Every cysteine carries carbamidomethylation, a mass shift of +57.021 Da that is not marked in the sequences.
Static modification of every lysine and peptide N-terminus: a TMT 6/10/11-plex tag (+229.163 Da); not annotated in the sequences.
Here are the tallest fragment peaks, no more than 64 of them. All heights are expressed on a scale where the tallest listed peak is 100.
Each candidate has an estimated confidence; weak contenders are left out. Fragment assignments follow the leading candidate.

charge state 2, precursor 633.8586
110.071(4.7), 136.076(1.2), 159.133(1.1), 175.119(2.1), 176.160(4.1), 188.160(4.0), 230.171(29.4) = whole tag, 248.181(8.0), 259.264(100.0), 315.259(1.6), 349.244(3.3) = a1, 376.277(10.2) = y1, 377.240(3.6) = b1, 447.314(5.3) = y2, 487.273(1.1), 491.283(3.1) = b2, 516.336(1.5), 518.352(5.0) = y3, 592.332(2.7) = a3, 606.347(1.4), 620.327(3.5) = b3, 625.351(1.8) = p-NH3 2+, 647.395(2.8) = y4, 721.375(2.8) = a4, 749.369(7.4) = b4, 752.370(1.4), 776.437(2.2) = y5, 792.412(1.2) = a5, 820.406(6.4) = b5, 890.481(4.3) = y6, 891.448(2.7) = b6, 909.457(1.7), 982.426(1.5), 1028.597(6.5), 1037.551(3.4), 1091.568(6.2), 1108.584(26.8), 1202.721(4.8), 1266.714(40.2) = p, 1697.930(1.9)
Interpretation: FNEEAAK (prob. 99%)
Elemental formula: C51[13C]8H93N11[15N]2O17 | Monoisotopic mass: 1265.7021 Da | Precursor error: +0.4 ppm | Intensity explained: 43% | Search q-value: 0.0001 | Species: Bacillus subtilis | Observed mass: 1265.703 Da

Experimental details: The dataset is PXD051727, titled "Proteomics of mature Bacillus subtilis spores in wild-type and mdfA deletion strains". Source organism: Bacillus subtilis PY79. The proteins underwent trypsin digestion. These spectra were measured on Orbitrap Fusion.